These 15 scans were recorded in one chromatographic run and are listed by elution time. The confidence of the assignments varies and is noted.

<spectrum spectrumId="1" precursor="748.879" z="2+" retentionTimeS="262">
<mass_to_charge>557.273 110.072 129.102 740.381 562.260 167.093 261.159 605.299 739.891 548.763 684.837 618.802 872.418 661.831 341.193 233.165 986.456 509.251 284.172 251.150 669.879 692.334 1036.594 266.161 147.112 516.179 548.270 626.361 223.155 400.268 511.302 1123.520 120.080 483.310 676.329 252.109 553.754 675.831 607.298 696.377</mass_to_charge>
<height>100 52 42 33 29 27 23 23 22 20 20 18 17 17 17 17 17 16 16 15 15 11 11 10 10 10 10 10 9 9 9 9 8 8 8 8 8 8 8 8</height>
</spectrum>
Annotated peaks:
mz,ion
147.112,y_1 +K
284.172,y_2 +H
872.418,y_6
986.456,y_7 +N
1123.520,y_8 +H
562.260,y_8^2
618.802,y_9^2 +I
692.334,y_10^2 +F
261.159,b_2 +LF
511.302,b_4 +IH
607.298,b_9^2
675.831,b_10^2 +H
129.102,y_1-H2O
266.161,y_2-H2O
553.754,y_8-NH3^2
233.165,a_2
483.310,a_4
110.072,immonium H
120.080,immonium F
676.329,b_10^2 13C
Proposed sequence: LFIHNHEQH(+57.02)HK, speculative, 35%; or LFIHNH(+57.02)EQHHK, speculative, 30%
The fragments leave the site open.

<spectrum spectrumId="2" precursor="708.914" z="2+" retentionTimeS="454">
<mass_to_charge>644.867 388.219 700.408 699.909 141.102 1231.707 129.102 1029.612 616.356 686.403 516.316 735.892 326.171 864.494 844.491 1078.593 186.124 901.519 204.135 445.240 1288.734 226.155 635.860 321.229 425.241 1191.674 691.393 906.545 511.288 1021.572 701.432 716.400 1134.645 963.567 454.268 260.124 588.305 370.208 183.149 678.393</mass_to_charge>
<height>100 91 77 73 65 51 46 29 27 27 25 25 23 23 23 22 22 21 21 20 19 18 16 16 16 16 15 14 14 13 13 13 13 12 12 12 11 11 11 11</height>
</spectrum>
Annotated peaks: none made
Proposed sequence: unknown

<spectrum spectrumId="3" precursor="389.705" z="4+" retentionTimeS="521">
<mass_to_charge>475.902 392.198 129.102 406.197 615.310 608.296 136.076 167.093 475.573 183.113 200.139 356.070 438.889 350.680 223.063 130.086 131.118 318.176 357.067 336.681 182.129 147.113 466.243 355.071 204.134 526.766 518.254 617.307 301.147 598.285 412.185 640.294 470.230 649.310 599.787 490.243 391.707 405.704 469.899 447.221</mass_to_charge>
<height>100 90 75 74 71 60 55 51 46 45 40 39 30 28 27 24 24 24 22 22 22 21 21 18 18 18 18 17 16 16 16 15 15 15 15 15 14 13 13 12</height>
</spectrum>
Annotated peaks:
mz,ion
147.113,y_1 +K
204.134,y_2 +G
318.176,y_3 +N
447.221,y_4 +E
518.254,y_5 +A
615.310,y_6 +P
526.766,y_9^2 +SRH(+57.02)
608.296,y_10^2 +Y
438.889,y_11^3 +V
129.102,y_1-H2O
130.086,y_1-NH3
301.147,y_3-NH3
598.285,y_6-NH3
599.787,y_10-NH3^2
649.310,y_11-NH3^2
412.185,int(PAEN)
136.076,immonium Y
Proposed sequence: IQVYSRH(+57.02)PAENGK, fair, 65%; or (+57.02)-IQVYSRHPAENGK, speculative, 5%
The fragments leave the site open.

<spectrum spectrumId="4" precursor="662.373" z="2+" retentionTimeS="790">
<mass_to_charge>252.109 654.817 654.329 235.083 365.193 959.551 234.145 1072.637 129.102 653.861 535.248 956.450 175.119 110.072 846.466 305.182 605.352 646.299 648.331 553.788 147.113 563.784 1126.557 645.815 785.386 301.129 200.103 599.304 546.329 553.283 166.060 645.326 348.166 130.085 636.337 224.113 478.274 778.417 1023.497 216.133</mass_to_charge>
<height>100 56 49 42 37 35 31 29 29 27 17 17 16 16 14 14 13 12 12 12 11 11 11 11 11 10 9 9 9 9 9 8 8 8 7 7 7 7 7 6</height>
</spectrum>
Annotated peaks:
mz,ion
147.113,y_1 +K
234.145,y_2 +S
305.182,y_3 +A
546.329,y_5 +QL
846.466,y_7 +K(+57.02)D
959.551,y_8 +I
1072.637,y_9 +I
605.352,y_10^2 +H
252.109,b_2 +NH
365.193,b_3 +I
478.274,b_4 +I
778.417,b_6 +K(+57.02)D
129.102,y_1-H2O
130.085,y_1-NH3
216.133,y_2-H2O
235.083,b_2-NH3
348.166,b_3-NH3
224.113,a_2
653.861,precursor-NH3^2
110.072,immonium H
Proposed sequence: NHIIK(+57.02)DQLASK, tentative, 60%; or NHIIKD(+57.02)QLASK, speculative, 15%
The fragments leave the site open.

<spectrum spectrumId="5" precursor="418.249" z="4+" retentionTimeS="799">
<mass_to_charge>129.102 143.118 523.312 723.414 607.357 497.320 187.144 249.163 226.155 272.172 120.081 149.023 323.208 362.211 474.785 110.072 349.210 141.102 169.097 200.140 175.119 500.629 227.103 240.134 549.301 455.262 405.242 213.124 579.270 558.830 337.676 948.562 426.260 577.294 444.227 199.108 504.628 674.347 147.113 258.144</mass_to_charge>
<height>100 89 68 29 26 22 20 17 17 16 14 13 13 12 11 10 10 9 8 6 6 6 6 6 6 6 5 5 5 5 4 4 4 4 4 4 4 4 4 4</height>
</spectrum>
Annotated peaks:
mz,ion
175.119,y_1 +R
272.172,y_2 +P
497.320,y_4 +PK
249.163,y_4^2
723.414,y_6 +PE
362.211,y_6^2
426.260,y_7^2 +K
948.562,y_8 +P
474.785,y_8^2
523.312,y_9^2 +P
349.210,y_9^3
558.830,y_10^2 +A
607.357,y_11^2 +P
405.242,y_11^3
500.629,y_14^3 +SAK
258.144,b_2 +(+57.02)-LS
240.134,b_2-H2O
143.118,a_1
141.102,int(PA-CO)
169.097,int(PA)
199.108,int(PE-CO)
200.140,int(AK)
226.155,int(KP)
227.103,int(PE)
323.208,int(PPK)
549.301,int(PPKPE)
Proposed sequence: (+57.02)-LSAKPAPPKPEPKPR, good, 85%

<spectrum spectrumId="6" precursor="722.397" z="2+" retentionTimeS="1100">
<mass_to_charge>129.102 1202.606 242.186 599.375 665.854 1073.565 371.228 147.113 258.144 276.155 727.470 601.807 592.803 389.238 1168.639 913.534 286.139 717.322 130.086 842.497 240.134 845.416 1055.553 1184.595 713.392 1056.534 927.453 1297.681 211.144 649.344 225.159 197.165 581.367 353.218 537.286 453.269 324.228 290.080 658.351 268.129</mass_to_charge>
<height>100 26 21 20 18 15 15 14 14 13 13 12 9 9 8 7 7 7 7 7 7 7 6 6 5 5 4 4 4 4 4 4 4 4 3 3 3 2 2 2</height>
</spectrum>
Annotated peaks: none made
Proposed sequence: no confident match

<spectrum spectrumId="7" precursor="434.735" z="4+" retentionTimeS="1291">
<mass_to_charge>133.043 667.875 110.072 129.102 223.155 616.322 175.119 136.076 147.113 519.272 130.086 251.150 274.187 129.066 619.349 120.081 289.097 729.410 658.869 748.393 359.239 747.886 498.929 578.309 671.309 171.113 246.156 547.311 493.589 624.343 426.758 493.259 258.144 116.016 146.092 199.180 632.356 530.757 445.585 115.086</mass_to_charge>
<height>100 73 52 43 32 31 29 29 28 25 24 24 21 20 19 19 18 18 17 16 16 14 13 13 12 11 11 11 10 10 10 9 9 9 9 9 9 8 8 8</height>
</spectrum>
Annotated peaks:
mz,ion
147.113,y_1 +K
547.311,y_5
619.349,y_11^2
667.875,y_12^2 +P
445.585,y_12^3
747.886,y_13^2 +C(+57.02)
498.929,y_13^3
171.113,b_2 +IG
129.102,y_1-H2O
130.086,y_1-NH3
258.144,y_2-H2O
658.869,y_12-H2O^2
289.097,int(GAC(+57.02))
110.072,immonium H
133.043,immonium C(cam)
748.393,y_13^2 13C
Proposed sequence: IGAC(+57.02)PSAH(+57.02)KPLLGTEK, speculative, 30%; or IGAC(+57.02)PSAHK(+57.02)PLLGTEK, speculative, 10%
The fragments leave the site open.

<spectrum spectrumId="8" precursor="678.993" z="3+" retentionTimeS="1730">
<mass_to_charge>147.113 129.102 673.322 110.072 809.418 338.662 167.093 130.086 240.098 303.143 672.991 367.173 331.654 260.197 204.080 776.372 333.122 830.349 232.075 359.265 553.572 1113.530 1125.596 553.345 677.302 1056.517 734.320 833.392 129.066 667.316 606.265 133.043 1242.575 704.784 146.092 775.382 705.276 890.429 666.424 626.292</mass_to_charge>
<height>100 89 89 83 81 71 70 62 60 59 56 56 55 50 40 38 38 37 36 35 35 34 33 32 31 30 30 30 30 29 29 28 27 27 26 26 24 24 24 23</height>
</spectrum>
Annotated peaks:
mz,ion
147.113,y_1 +K
260.197,y_2 +L
359.265,y_3 +V
553.345,y_4 +H(+57.02)
666.424,y_5 +I
1056.517,y_8 +DC(+57.02)D
1113.530,y_9 +G
1242.575,y_10 +E
775.382,y_13^2 +HAV
129.102,y_1-H2O
130.086,y_1-NH3
240.098,b_2-NH3
606.265,b_5-NH3
303.143,b_5-H2O^2
677.302,b_6-NH3
338.662,b_6-H2O^2
776.372,b_7-NH3
830.349,b_14-NH3^2
672.991,precursor-H2O^3
673.322,precursor-NH3^3
367.173,int(TQH)
110.072,immonium H
133.043,immonium C(cam)
Proposed sequence: QQTQHAVEGDC(+57.02)DIH(+57.02)VLK, fair, 75%

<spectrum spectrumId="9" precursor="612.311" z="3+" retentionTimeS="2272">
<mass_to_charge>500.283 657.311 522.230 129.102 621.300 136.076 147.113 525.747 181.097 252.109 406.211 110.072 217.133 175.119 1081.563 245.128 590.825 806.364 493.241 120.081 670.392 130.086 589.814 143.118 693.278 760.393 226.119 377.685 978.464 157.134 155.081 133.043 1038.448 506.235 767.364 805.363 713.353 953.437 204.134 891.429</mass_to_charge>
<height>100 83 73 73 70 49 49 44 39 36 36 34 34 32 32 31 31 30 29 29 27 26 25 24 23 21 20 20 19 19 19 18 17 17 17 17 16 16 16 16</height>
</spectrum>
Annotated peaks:
mz,ion
147.113,y_1 +K
204.134,y_2 +G
500.283,y_6
670.392,y_8 +GL
1081.563,y_12
589.814,y_13^2 +P
252.109,b_2 +(+57.02)-GH
657.311,b_7
377.685,b_8^2 +P
129.102,y_1-H2O
130.086,y_1-NH3
226.119,int(PGA)
406.211,int(PGPPG)
110.072,immonium H
Proposed sequence: (+57.02)-GHPGPPGPPGEQGLPGAAGK, speculative, 25%; or GH(+57.02)PGPPGPPGEQGLPGAAGK, speculative, 15%
The fragments leave the site open.

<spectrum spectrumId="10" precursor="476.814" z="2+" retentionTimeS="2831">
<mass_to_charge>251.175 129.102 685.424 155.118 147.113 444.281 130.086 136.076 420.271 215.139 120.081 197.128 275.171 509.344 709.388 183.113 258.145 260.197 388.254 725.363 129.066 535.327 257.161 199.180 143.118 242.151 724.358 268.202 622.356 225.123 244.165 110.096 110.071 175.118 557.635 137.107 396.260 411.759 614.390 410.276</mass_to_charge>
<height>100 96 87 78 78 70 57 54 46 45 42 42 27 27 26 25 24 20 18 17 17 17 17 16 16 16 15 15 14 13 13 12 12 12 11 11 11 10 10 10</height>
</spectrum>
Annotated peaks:
mz,ion
147.113,y_1 +K
260.197,y_2 +I
444.281,y_4 +PS
614.390,y_6 +AV
685.424,y_7 +A
268.202,b_2 +(+26.02)-IK
410.276,b_4 +AA
509.344,b_5 +V
129.102,y_1-H2O
130.086,y_1-NH3
251.175,b_2-NH3
197.128,b_4-NH3^2
242.151,int(AAV)
Proposed sequence: (+26.02)-IKAAVPSIK, fair, 80%

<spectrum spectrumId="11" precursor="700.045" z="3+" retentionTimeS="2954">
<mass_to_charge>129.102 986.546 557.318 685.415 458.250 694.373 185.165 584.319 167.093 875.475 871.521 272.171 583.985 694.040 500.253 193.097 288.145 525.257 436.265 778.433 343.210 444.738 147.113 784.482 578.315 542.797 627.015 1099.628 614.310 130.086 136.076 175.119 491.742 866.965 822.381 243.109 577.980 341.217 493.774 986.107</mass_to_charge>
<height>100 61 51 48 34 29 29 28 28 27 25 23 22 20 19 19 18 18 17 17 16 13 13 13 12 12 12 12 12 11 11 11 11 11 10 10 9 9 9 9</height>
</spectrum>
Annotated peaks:
mz,ion
175.119,y_1 +R
272.171,y_2 +P
458.250,y_3 +W
557.318,y_4 +V
685.415,y_5 +K
343.210,y_5^2
784.482,y_6 +V
871.521,y_7 +S
436.265,y_7^2
986.546,y_8 +D
493.774,y_8^2
1099.628,y_9 +I
778.433,y_13^2
875.475,y_14^2 +H(+57.02)
583.985,y_14^3
500.253,b_8^2
614.310,b_10^2 +ID
866.965,y_14-NH3^2
525.257,b_4-H2O
491.742,b_8-NH3^2
193.097,a_2
694.040,precursor-H2O^3
694.373,precursor-NH3^3
243.109,int(NQ)
136.076,immonium Y
584.319,y_14^3 13C
Proposed sequence: GYKH(+57.02)TLNQIDSVKVWPR, good, 85%

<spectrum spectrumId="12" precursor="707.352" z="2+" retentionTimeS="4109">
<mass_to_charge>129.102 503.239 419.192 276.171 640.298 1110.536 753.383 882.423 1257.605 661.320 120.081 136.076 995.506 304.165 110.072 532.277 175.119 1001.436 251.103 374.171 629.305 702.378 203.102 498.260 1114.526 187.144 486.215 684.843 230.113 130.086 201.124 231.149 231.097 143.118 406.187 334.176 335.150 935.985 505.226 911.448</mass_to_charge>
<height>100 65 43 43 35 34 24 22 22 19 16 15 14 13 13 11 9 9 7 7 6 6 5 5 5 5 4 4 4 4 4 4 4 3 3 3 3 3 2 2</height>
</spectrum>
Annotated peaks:
mz,ion
175.119,y_1 +R
335.150,y_2 +C(+57.02)
406.187,y_3 +A
503.239,y_4 +P
640.298,y_5 +H
753.383,y_6 +L
882.423,y_7 +E
995.506,y_8 +L
498.260,y_8^2
1110.536,y_9 +D
1257.605,y_10 +F
629.305,y_10^2
304.165,b_2 +(+57.02)-VF
419.192,b_3 +D
532.277,b_4 +L
661.320,b_5 +E
486.215,y_4-NH3
129.102,a_1
276.171,a_2
505.226,int(FDLE)
110.072,immonium H
120.081,immonium F
Proposed sequence: (+57.02)-VFDLELHPAC(+57.02)R, good, 90%

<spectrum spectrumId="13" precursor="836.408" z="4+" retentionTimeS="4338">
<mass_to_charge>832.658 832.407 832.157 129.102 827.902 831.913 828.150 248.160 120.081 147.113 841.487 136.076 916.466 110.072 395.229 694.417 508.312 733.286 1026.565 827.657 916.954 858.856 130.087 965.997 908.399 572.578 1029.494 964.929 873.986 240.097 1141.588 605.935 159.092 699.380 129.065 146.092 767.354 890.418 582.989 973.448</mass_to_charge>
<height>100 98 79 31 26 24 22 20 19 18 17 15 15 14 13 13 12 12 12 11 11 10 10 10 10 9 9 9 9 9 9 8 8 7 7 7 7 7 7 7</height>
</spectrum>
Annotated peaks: none made
Proposed sequence: no peptide assigned

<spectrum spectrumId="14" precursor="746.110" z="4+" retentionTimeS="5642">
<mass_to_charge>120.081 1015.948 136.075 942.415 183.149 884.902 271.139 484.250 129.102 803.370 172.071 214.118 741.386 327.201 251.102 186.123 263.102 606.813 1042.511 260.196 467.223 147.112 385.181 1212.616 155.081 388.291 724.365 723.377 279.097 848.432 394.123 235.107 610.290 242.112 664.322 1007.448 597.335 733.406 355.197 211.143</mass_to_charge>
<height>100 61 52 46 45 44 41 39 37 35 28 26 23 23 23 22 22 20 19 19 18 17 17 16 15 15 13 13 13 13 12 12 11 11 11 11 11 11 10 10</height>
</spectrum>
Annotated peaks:
mz,ion
147.112,y_1 +K
260.196,y_2 +I
388.291,y_3 +K
733.406,y_6 +TED
848.432,y_7 +D
1042.511,y_8 +H(+57.02)
1212.616,y_10 +GL
606.813,y_10^2
664.322,y_11^2 +D
803.370,y_13^2 +DY
884.902,y_14^2 +Y
942.415,y_15^2 +D
1015.948,y_16^2 +F
172.071,b_2 +NG
271.139,b_3 +V
385.181,b_4 +N
484.250,b_5 +V
597.335,b_6 +I
741.386,b_8 +SG
129.102,y_1-H2O
467.223,b_5-NH3
723.377,b_8-H2O
724.365,b_8-NH3
155.081,int(GP)
183.149,int(PI-CO)
186.123,int(VN-CO)
211.143,int(PI)
214.118,int(VN)
235.107,int(FD-CO)
242.112,int(SGP)
251.102,int(DY-CO)
263.102,int(FD)
279.097,int(DY)
327.201,int(NVI)
355.197,int(ISGP)
394.123,int(DYD)
120.081,immonium F
136.075,immonium Y
Proposed sequence: NGVNVISGPIFDYDYDGLH(+57.02)DTEDKIK, fair, 75%

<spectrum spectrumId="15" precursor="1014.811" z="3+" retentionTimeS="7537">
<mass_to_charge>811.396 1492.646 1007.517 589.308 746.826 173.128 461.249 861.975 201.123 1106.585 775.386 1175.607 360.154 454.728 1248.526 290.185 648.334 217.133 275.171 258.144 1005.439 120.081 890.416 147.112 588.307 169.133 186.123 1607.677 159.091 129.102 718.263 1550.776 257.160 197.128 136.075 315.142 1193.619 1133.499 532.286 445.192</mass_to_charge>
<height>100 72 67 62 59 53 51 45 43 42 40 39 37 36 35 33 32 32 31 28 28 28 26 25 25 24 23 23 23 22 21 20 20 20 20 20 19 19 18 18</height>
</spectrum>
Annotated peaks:
mz,ion
147.112,y_1 +K
275.171,y_2 +Q
461.249,y_3 +W
532.286,y_4 +A
589.308,y_5 +G
775.386,y_6 +W
890.416,y_7 +D
1005.439,y_8 +D
1133.499,y_9 +Q
1248.526,y_10 +D
1492.646,y_12 +PF
746.826,y_12^2
1607.677,y_13 +D
648.334,b_5
811.396,b_6 +Y
454.728,b_7^2 +P
1007.517,b_8 +V
1106.585,b_9 +V
1193.619,b_10 +S
1550.776,b_13 +IED
129.102,y_1-H2O
257.160,y_2-H2O
258.144,y_2-NH3
1175.607,b_10-H2O
588.307,b_10-H2O^2
169.133,int(PV-CO)
173.128,int(SI-CO)
197.128,int(PV)
201.123,int(SI)
315.142,int(WQ)
360.154,int(DPF)
445.192,int(SIED)
718.263,int(PFDQDD)
120.081,immonium F
136.075,immonium Y
159.091,immonium W
Proposed sequence: (+57.02)-SFIKDYPVVSIEDPFDQDDWGAWQK, tentative, 50%; or SFIK(+57.02)DYPVVSIEDPFDQDDWGAWQK, speculative, 20%
The fragments leave the site open.

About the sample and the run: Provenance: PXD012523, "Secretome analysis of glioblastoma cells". Organism(s): Homo sapiens. The study asks which proteins glioblastoma cells secrete under hypoxia in a PERK-dependent way. Conditioned serum-free media from LN308 cells were collected after 72 h under hypoxia or normoxia, with or without the PERK inhibitor GSK2606414, and analysed by label-free shotgun proteomics. Recorded for this sample: strain: LN308 glioblastoma cell line; material: conditioned medium (secretome); medium: serum-free DMEM; extract: ethanol-precipitated proteins, tryptic digest. Digestion of the proteins employed trypsin. Fragmentation: HCD; instrument: Q Exactive.